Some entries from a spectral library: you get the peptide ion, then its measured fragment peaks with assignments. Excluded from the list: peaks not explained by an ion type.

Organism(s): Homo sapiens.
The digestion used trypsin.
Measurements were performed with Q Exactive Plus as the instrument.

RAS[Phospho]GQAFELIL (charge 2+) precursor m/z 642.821
120.080 331 imm(F)
245.186 78 y2
651.258 291 b6
798.326 230 b7
829.391 598 b8-H3PO4
927.369 999 b8
942.481 289 b9-H3PO4
1040.458 309 b9
Certainty: 0.99